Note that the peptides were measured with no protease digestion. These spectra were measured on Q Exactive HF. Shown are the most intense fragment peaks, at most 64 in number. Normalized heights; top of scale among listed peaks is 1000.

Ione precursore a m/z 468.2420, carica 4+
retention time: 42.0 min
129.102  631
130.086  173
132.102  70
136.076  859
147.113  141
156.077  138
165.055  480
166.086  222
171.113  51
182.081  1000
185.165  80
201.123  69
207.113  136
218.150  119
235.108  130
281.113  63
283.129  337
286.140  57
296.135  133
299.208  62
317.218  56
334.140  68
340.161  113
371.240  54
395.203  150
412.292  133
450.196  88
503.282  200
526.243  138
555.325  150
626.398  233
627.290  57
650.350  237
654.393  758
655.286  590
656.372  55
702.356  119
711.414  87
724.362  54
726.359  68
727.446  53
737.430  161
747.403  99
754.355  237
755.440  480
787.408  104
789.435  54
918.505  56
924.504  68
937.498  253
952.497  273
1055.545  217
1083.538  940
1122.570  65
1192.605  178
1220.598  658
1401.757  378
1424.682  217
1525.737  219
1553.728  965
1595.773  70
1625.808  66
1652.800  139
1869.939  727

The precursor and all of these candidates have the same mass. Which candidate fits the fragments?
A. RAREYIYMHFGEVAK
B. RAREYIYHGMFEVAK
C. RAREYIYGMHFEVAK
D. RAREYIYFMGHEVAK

Final answer: A, RAREYIYMHFGEVAK. Matched b and y ion counts: 13 for A, 9 for B, 8 for C and 8 for D.

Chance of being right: 99%
Labelled peaks:
m/z 1553.728: b12
m/z 1083.538: b8
m/z 136.076: Imm-Y
m/z 1869.939: precursor
m/z 1220.598: b9
m/z 129.102: y1-H2O
m/z 952.497: b7
m/z 650.350: y6
m/z 1525.737: a12
m/z 1055.545: a8
m/z 1424.682: b11
m/z 503.282: y5
m/z 1192.605: a9
m/z 130.086: y1-NH3
m/z 147.113: y1
m/z 1652.800: b13
m/z 218.150: y2
m/z 787.408: y7
m/z 201.123: y2-NH3
m/z 924.504: a7
m/z 334.140: int(FGE)
m/z 299.208: y3-H2O
m/z 286.140: int(GEV)
m/z 317.218: y3
m/z 789.435: b6